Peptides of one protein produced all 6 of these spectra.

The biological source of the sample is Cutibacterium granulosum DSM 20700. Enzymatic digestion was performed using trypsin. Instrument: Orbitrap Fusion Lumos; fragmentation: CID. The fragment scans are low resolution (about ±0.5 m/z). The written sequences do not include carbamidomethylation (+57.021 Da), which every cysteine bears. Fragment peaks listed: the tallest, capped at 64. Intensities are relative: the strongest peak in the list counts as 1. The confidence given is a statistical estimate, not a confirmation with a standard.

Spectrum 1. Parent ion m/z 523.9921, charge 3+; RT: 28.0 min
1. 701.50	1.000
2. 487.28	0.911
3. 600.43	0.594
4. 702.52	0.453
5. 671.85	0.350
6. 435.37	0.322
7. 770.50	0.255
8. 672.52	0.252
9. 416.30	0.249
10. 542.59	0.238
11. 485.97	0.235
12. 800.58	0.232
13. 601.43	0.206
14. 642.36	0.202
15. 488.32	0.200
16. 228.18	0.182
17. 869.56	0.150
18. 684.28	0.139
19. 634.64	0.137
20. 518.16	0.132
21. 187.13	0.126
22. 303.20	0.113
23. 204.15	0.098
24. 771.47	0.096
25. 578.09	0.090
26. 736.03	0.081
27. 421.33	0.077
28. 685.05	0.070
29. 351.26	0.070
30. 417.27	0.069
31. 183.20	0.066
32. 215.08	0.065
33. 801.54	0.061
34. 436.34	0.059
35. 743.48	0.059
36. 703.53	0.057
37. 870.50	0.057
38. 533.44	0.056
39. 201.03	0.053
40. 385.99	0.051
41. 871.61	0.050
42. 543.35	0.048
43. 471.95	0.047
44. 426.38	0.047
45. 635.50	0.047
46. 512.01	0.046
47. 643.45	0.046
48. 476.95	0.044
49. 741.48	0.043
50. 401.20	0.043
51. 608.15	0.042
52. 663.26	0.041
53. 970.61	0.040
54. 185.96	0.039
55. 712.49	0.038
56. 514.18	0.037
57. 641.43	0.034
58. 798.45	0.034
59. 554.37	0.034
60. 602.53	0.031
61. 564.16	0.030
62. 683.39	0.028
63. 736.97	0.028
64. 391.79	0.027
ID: VKKPTSEVTIALVGK
Reliability: 0.99
Explained peaks:
1. 701.50	1.000 = y7+
2. 487.28	0.911 = y5+
3. 600.43	0.594 = y6+
4. 702.52	0.453 = y7+ M+1
5. 671.85	0.350 = y13++
6. 435.37	0.322 = b8++ or b4-H2O+
7. 770.50	0.255 = b7+
8. 672.52	0.252 = unassigned
9. 416.30	0.249 = y4+
10. 542.59	0.238 = b10++
11. 485.97	0.235 = b9++
12. 800.58	0.232 = y8+
13. 601.43	0.206 = y6+ M+1
14. 642.36	0.202 = unassigned
15. 488.32	0.200 = y5+ M+1
16. 228.18	0.182 = b2+
17. 869.56	0.150 = b8+
18. 684.28	0.139 = b13++
19. 634.64	0.137 = b12++
20. 518.16	0.132 = precursor-H2O+++
21. 187.13	0.126 = y2-NH3+
22. 303.20	0.113 = y3+
23. 204.15	0.098 = y2+
24. 771.47	0.096 = b7+ M+1
25. 578.09	0.090 = b11++
26. 736.03	0.081 = y14++
27. 421.33	0.077 = unassigned
28. 685.05	0.070 = unassigned
29. 351.26	0.070 = y7++
30. 417.27	0.069 = y4+ M+1
31. 183.20	0.066 = unassigned
32. 215.08	0.065 = unassigned
33. 801.54	0.061 = y8+ M+1
34. 436.34	0.059 = unassigned
35. 743.48	0.059 = unassigned
36. 703.53	0.057 = unassigned
37. 870.50	0.057 = b8+ M+1
38. 533.44	0.056 = unassigned
39. 201.03	0.053 = unassigned
40. 385.99	0.051 = unassigned
41. 871.61	0.050 = unassigned
42. 543.35	0.048 = unassigned
43. 471.95	0.047 = unassigned
44. 426.38	0.047 = unassigned
45. 635.50	0.047 = unassigned
46. 512.01	0.046 = unassigned
47. 643.45	0.046 = unassigned
48. 476.95	0.044 = unassigned
49. 741.48	0.043 = unassigned
50. 401.20	0.043 = unassigned
51. 608.15	0.042 = unassigned
52. 663.26	0.041 = unassigned
53. 970.61	0.040 = b9+
54. 185.96	0.039 = unassigned
55. 712.49	0.038 = b14++
56. 514.18	0.037 = unassigned
57. 641.43	0.034 = b6+
58. 798.45	0.034 = unassigned
59. 554.37	0.034 = b5+
60. 602.53	0.031 = unassigned
61. 564.16	0.030 = unassigned
62. 683.39	0.028 = unassigned
63. 736.97	0.028 = unassigned
64. 391.79	0.027 = unassigned

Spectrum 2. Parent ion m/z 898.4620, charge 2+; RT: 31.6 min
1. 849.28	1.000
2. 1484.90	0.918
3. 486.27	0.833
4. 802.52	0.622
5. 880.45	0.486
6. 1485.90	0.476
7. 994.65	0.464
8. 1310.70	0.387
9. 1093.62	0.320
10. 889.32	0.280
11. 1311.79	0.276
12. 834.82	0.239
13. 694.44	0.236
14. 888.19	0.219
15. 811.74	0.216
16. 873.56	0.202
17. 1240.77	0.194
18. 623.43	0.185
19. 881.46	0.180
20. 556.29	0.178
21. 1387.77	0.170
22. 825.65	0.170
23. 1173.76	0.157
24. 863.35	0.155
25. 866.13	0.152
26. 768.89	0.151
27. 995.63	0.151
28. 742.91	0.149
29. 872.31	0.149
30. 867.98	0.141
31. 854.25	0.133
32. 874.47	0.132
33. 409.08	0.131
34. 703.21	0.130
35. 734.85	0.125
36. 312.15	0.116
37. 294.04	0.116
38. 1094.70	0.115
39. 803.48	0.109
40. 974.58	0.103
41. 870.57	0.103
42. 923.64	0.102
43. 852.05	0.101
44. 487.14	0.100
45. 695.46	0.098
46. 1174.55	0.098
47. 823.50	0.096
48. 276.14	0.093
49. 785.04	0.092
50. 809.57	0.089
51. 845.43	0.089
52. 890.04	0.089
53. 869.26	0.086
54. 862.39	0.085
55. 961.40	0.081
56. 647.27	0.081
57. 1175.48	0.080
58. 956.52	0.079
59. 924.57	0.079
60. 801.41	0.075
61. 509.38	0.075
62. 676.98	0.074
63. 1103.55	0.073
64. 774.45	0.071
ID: SSHPFFVATQAHPELK
Reliability: 0.99
Explained peaks:
1. 849.28	1.000 = unassigned
2. 1484.90	0.918 = y13+
3. 486.27	0.833 = y4+
4. 802.52	0.622 = b7+
5. 880.45	0.486 = unassigned
6. 1485.90	0.476 = y13+ M+1
7. 994.65	0.464 = y9+
8. 1310.70	0.387 = b12+
9. 1093.62	0.320 = y10+
10. 889.32	0.280 = unassigned
11. 1311.79	0.276 = b12+ M+1
12. 834.82	0.239 = unassigned
13. 694.44	0.236 = y6+
14. 888.19	0.219 = unassigned
15. 811.74	0.216 = y14++
16. 873.56	0.202 = b8+
17. 1240.77	0.194 = y11+
18. 623.43	0.185 = y5+
19. 881.46	0.180 = unassigned
20. 556.29	0.178 = b5+
21. 1387.77	0.170 = y12+
22. 825.65	0.170 = b15++
23. 1173.76	0.157 = b11+
24. 863.35	0.155 = unassigned
25. 866.13	0.152 = unassigned
26. 768.89	0.151 = b14++
27. 995.63	0.151 = y9+ M+1
28. 742.91	0.149 = y13++
29. 872.31	0.149 = unassigned
30. 867.98	0.141 = unassigned
31. 854.25	0.133 = unassigned
32. 874.47	0.132 = b8+ M+1
33. 409.08	0.131 = unassigned
34. 703.21	0.130 = unassigned
35. 734.85	0.125 = unassigned
36. 312.15	0.116 = b3+
37. 294.04	0.116 = unassigned
38. 1094.70	0.115 = y10+ M+1
39. 803.48	0.109 = b7+ M+1
40. 974.58	0.103 = b9+
41. 870.57	0.103 = unassigned
42. 923.64	0.102 = y8+
43. 852.05	0.101 = unassigned
44. 487.14	0.100 = y4+ M+1
45. 695.46	0.098 = y6+ M+1
46. 1174.55	0.098 = unassigned
47. 823.50	0.096 = unassigned
48. 276.14	0.093 = unassigned
49. 785.04	0.092 = unassigned
50. 809.57	0.089 = unassigned
51. 845.43	0.089 = unassigned
52. 890.04	0.089 = unassigned
53. 869.26	0.086 = unassigned
54. 862.39	0.085 = unassigned
55. 961.40	0.081 = unassigned
56. 647.27	0.081 = unassigned
57. 1175.48	0.080 = unassigned
58. 956.52	0.079 = b9-H2O+
59. 924.57	0.079 = unassigned
60. 801.41	0.075 = unassigned
61. 509.38	0.075 = unassigned
62. 676.98	0.074 = unassigned
63. 1103.55	0.073 = unassigned
64. 774.45	0.071 = a7+

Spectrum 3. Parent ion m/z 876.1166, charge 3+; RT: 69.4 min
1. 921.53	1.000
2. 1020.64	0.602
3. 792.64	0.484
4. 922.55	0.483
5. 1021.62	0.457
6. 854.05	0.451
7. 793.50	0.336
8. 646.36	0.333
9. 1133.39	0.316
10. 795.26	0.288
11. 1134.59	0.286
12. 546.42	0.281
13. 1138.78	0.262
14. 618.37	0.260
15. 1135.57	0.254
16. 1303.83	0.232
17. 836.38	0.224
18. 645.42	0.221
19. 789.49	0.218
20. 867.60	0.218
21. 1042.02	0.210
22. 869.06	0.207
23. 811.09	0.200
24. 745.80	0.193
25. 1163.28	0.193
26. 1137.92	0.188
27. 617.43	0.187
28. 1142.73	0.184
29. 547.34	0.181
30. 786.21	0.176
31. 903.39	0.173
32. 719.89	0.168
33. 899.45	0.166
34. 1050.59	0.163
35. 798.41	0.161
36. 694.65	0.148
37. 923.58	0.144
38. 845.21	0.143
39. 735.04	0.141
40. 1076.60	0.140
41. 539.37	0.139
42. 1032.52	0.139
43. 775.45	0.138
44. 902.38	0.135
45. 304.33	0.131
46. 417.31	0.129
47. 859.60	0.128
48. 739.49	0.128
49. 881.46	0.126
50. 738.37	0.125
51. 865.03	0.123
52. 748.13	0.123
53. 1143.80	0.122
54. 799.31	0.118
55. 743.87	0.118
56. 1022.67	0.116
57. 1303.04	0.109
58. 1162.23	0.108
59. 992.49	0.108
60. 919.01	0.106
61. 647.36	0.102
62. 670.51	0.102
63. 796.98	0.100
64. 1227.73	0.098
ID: LEAAGLHISGTSPDGSLVEFVELER
Reliability: 0.99
Explained peaks:
1. 921.53	1.000 = y7+
2. 1020.64	0.602 = y8+
3. 792.64	0.484 = y6+
4. 922.55	0.483 = y7+ M+1
5. 1021.62	0.457 = y8+ M+1
6. 854.05	0.451 = unassigned
7. 793.50	0.336 = unassigned
8. 646.36	0.333 = unassigned
9. 1133.39	0.316 = unassigned
10. 795.26	0.288 = unassigned
11. 1134.59	0.286 = unassigned
12. 546.42	0.281 = y4+
13. 1138.78	0.262 = unassigned
14. 618.37	0.260 = unassigned
15. 1135.57	0.254 = unassigned
16. 1303.83	0.232 = unassigned
17. 836.38	0.224 = unassigned
18. 645.42	0.221 = y5+
19. 789.49	0.218 = unassigned
20. 867.60	0.218 = unassigned
21. 1042.02	0.210 = unassigned
22. 869.06	0.207 = unassigned
23. 811.09	0.200 = unassigned
24. 745.80	0.193 = y13++
25. 1163.28	0.193 = unassigned
26. 1137.92	0.188 = unassigned
27. 617.43	0.187 = unassigned
28. 1142.73	0.184 = unassigned
29. 547.34	0.181 = unassigned
30. 786.21	0.176 = unassigned
31. 903.39	0.173 = unassigned
32. 719.89	0.168 = unassigned
33. 899.45	0.166 = unassigned
34. 1050.59	0.163 = b11+
35. 798.41	0.161 = unassigned
36. 694.65	0.148 = unassigned
37. 923.58	0.144 = unassigned
38. 845.21	0.143 = unassigned
39. 735.04	0.141 = unassigned
40. 1076.60	0.140 = unassigned
41. 539.37	0.139 = unassigned
42. 1032.52	0.139 = unassigned
43. 775.45	0.138 = y6-NH3+
44. 902.38	0.135 = unassigned
45. 304.33	0.131 = y2+
46. 417.31	0.129 = y3+
47. 859.60	0.128 = unassigned
48. 739.49	0.128 = unassigned
49. 881.46	0.126 = unassigned
50. 738.37	0.125 = unassigned
51. 865.03	0.123 = unassigned
52. 748.13	0.123 = unassigned
53. 1143.80	0.122 = unassigned
54. 799.31	0.118 = unassigned
55. 743.87	0.118 = unassigned
56. 1022.67	0.116 = unassigned
57. 1303.04	0.109 = unassigned
58. 1162.23	0.108 = b23++
59. 992.49	0.108 = unassigned
60. 919.01	0.106 = unassigned
61. 647.36	0.102 = unassigned
62. 670.51	0.102 = unassigned
63. 796.98	0.100 = unassigned
64. 1227.73	0.098 = unassigned

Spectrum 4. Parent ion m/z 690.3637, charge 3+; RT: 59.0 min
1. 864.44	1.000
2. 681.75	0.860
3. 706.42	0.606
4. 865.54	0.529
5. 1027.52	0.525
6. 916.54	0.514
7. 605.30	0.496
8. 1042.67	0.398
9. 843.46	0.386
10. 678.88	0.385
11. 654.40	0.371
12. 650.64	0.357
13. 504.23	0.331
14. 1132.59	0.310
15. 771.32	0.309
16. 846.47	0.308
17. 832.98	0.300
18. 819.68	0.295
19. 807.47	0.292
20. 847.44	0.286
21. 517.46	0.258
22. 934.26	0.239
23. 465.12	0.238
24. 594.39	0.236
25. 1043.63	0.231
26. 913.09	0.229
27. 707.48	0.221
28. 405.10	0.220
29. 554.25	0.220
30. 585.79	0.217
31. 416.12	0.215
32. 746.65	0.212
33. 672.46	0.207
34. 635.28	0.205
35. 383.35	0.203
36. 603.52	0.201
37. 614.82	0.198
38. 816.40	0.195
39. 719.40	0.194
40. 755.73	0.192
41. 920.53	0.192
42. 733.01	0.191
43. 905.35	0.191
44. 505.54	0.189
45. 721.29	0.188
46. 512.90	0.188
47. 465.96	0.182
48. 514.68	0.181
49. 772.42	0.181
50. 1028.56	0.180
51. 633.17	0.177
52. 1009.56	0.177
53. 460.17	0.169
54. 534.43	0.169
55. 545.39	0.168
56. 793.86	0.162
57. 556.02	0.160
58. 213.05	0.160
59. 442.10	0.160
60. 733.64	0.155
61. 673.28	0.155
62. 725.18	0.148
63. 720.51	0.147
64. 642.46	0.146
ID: LDKDSLVASLYGTTTVTER
Reliability: 0.99
Explained peaks:
1. 864.44	1.000 = y8+
2. 681.75	0.860 = unassigned
3. 706.42	0.606 = y6+
4. 865.54	0.529 = y8+ M+1
5. 1027.52	0.525 = y9+
6. 916.54	0.514 = unassigned
7. 605.30	0.496 = y5+
8. 1042.67	0.398 = b10+
9. 843.46	0.386 = unassigned
10. 678.88	0.385 = unassigned
11. 654.40	0.371 = b6-H2O+
12. 650.64	0.357 = unassigned
13. 504.23	0.331 = y4+
14. 1132.59	0.310 = unassigned
15. 771.32	0.309 = b7+
16. 846.47	0.308 = y8-H2O+
17. 832.98	0.300 = b16++
18. 819.68	0.295 = unassigned
19. 807.47	0.292 = y7+
20. 847.44	0.286 = unassigned
21. 517.46	0.258 = unassigned
22. 934.26	0.239 = unassigned
23. 465.12	0.238 = b9++
24. 594.39	0.236 = b11-H2O++
25. 1043.63	0.231 = b10+ M+1
26. 913.09	0.229 = unassigned
27. 707.48	0.221 = y6+ M+1
28. 405.10	0.220 = y3+
29. 554.25	0.220 = unassigned
30. 585.79	0.217 = unassigned
31. 416.12	0.215 = unassigned
32. 746.65	0.212 = unassigned
33. 672.46	0.207 = b6+
34. 635.28	0.205 = unassigned
35. 383.35	0.203 = unassigned
36. 603.52	0.201 = b11++
37. 614.82	0.198 = unassigned
38. 816.40	0.195 = unassigned
39. 719.40	0.194 = unassigned
40. 755.73	0.192 = unassigned
41. 920.53	0.192 = unassigned
42. 733.01	0.191 = b14++
43. 905.35	0.191 = unassigned
44. 505.54	0.189 = unassigned
45. 721.29	0.188 = unassigned
46. 512.90	0.188 = b10-H2O++
47. 465.96	0.182 = unassigned
48. 514.68	0.181 = unassigned
49. 772.42	0.181 = b7+ M+1
50. 1028.56	0.180 = y9+ M+1
51. 633.17	0.177 = unassigned
52. 1009.56	0.177 = unassigned
53. 460.17	0.169 = unassigned
54. 534.43	0.169 = unassigned
55. 545.39	0.168 = unassigned
56. 793.86	0.162 = unassigned
57. 556.02	0.160 = unassigned
58. 213.05	0.160 = unassigned
59. 442.10	0.160 = unassigned
60. 733.64	0.155 = unassigned
61. 673.28	0.155 = unassigned
62. 725.18	0.148 = unassigned
63. 720.51	0.147 = unassigned
64. 642.46	0.146 = unassigned

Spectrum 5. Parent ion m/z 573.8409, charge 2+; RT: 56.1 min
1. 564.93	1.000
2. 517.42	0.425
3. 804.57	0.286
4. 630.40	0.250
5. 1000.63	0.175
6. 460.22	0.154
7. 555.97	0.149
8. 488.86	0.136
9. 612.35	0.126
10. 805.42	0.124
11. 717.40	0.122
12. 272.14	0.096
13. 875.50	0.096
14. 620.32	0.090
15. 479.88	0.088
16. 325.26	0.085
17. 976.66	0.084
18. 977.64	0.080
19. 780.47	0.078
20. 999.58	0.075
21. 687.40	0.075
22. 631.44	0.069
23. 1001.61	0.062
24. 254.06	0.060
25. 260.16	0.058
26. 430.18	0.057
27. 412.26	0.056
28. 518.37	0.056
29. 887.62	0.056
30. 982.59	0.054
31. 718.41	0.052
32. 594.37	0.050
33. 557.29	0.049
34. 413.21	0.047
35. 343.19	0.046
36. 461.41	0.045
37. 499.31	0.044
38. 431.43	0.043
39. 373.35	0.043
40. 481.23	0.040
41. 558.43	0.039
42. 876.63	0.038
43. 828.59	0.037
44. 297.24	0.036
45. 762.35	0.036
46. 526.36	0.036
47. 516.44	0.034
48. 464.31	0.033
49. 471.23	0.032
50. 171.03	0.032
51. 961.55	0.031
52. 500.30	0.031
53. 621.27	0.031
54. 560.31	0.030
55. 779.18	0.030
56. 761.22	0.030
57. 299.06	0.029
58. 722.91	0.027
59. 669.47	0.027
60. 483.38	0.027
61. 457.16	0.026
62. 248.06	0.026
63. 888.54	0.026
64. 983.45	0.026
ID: GLTASSLGSLLK
Reliability: 0.99
Explained peaks:
1. 564.93	1.000 = precursor-H2O++
2. 517.42	0.425 = y5+
3. 804.57	0.286 = y8+
4. 630.40	0.250 = y6+ or b7+
5. 1000.63	0.175 = b11+
6. 460.22	0.154 = y4+
7. 555.97	0.149 = unassigned
8. 488.86	0.136 = y10++
9. 612.35	0.126 = b7-H2O+ or y6-H2O+
10. 805.42	0.124 = y8+ M+1
11. 717.40	0.122 = y7+
12. 272.14	0.096 = b3+
13. 875.50	0.096 = y9+
14. 620.32	0.090 = unassigned
15. 479.88	0.088 = y10-H2O++
16. 325.26	0.085 = b4-H2O+
17. 976.66	0.084 = y10+
18. 977.64	0.080 = unassigned
19. 780.47	0.078 = unassigned
20. 999.58	0.075 = unassigned
21. 687.40	0.075 = b8+
22. 631.44	0.069 = unassigned
23. 1001.61	0.062 = b11+ M+1
24. 254.06	0.060 = b3-H2O+
25. 260.16	0.058 = y2+
26. 430.18	0.057 = b5+
27. 412.26	0.056 = b5-H2O+
28. 518.37	0.056 = y5+ M+1
29. 887.62	0.056 = b10+
30. 982.59	0.054 = b11-H2O+
31. 718.41	0.052 = y7+ M+1
32. 594.37	0.050 = unassigned
33. 557.29	0.049 = unassigned
34. 413.21	0.047 = unassigned
35. 343.19	0.046 = b4+
36. 461.41	0.045 = y4+ M+1
37. 499.31	0.044 = unassigned
38. 431.43	0.043 = unassigned
39. 373.35	0.043 = y3+
40. 481.23	0.040 = unassigned
41. 558.43	0.039 = unassigned
42. 876.63	0.038 = y9+ M+1
43. 828.59	0.037 = unassigned
44. 297.24	0.036 = unassigned
45. 762.35	0.036 = unassigned
46. 526.36	0.036 = unassigned
47. 516.44	0.034 = unassigned
48. 464.31	0.033 = unassigned
49. 471.23	0.032 = unassigned
50. 171.03	0.032 = b2+
51. 961.55	0.031 = unassigned
52. 500.30	0.031 = unassigned
53. 621.27	0.031 = unassigned
54. 560.31	0.030 = unassigned
55. 779.18	0.030 = unassigned
56. 761.22	0.030 = unassigned
57. 299.06	0.029 = unassigned
58. 722.91	0.027 = unassigned
59. 669.47	0.027 = b8-H2O+
60. 483.38	0.027 = unassigned
61. 457.16	0.026 = unassigned
62. 248.06	0.026 = unassigned
63. 888.54	0.026 = b10+ M+1
64. 983.45	0.026 = b11-H2O+ M+1

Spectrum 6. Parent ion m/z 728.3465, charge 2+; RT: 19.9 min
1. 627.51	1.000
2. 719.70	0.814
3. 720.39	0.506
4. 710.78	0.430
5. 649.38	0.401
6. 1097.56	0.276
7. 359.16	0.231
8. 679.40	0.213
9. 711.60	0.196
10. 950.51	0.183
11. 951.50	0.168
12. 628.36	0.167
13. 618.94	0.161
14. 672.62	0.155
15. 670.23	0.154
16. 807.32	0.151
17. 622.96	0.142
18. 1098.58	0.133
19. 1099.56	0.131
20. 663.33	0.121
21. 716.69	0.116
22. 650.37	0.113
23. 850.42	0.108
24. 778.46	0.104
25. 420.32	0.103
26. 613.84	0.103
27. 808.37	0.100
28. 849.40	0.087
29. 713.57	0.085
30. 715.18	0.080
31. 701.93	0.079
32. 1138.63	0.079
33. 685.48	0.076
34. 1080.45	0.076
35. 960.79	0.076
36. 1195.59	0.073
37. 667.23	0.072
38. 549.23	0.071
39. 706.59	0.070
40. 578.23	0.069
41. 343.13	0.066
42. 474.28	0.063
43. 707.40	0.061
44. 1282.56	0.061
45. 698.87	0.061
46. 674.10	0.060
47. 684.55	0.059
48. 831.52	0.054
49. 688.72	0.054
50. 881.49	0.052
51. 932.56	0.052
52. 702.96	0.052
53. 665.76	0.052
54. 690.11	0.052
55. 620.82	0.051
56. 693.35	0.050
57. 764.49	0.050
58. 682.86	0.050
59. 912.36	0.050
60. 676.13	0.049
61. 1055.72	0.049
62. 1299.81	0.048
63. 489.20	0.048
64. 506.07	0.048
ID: SDRFTAEASASASR
Reliability: 0.99
Explained peaks:
1. 627.51	1.000 = y12++
2. 719.70	0.814 = precursor-H2O++
3. 720.39	0.506 = unassigned
4. 710.78	0.430 = unassigned
5. 649.38	0.401 = y7+
6. 1097.56	0.276 = y11+
7. 359.16	0.231 = b3+
8. 679.40	0.213 = unassigned
9. 711.60	0.196 = unassigned
10. 950.51	0.183 = y10+
11. 951.50	0.168 = unassigned
12. 628.36	0.167 = unassigned
13. 618.94	0.161 = unassigned
14. 672.62	0.155 = unassigned
15. 670.23	0.154 = unassigned
16. 807.32	0.151 = b7+
17. 622.96	0.142 = unassigned
18. 1098.58	0.133 = y11+ M+1
19. 1099.56	0.131 = unassigned
20. 663.33	0.121 = unassigned
21. 716.69	0.116 = unassigned
22. 650.37	0.113 = unassigned
23. 850.42	0.108 = a8+
24. 778.46	0.104 = y8+
25. 420.32	0.103 = y4+
26. 613.84	0.103 = unassigned
27. 808.37	0.100 = b7+ M+1
28. 849.40	0.087 = y9+
29. 713.57	0.085 = unassigned
30. 715.18	0.080 = unassigned
31. 701.93	0.079 = unassigned
32. 1138.63	0.079 = unassigned
33. 685.48	0.076 = unassigned
34. 1080.45	0.076 = y11-NH3+
35. 960.79	0.076 = unassigned
36. 1195.59	0.073 = unassigned
37. 667.23	0.072 = unassigned
38. 549.23	0.071 = unassigned
39. 706.59	0.070 = unassigned
40. 578.23	0.069 = y6+
41. 343.13	0.066 = unassigned
42. 474.28	0.063 = y5-NH3+
43. 707.40	0.061 = unassigned
44. 1282.56	0.061 = unassigned
45. 698.87	0.061 = unassigned
46. 674.10	0.060 = unassigned
47. 684.55	0.059 = unassigned
48. 831.52	0.054 = y9-H2O+
49. 688.72	0.054 = unassigned
50. 881.49	0.052 = unassigned
51. 932.56	0.052 = y10-H2O+
52. 702.96	0.052 = unassigned
53. 665.76	0.052 = unassigned
54. 690.11	0.052 = unassigned
55. 620.82	0.051 = unassigned
56. 693.35	0.050 = unassigned
57. 764.49	0.050 = unassigned
58. 682.86	0.050 = unassigned
59. 912.36	0.050 = unassigned
60. 676.13	0.049 = unassigned
61. 1055.72	0.049 = unassigned
62. 1299.81	0.048 = unassigned
63. 489.20	0.048 = b4-NH3+
64. 506.07	0.048 = unassigned

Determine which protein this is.
CTP synthase (pyrG, U1GHT5).

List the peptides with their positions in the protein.
GLTASSLGSLLK (14-25), VKKPTSEVTIALVGK (279-293), LDKDSLVASLYGTTTVTER (440-458), LEAAGLHISGTSPDGSLVEFVELER (473-497), SSHPFFVATQAHPELK (498-513), SDRFTAEASASASR (556-569).

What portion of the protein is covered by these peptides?
Sequence coverage is 18% (101 of 574 residues).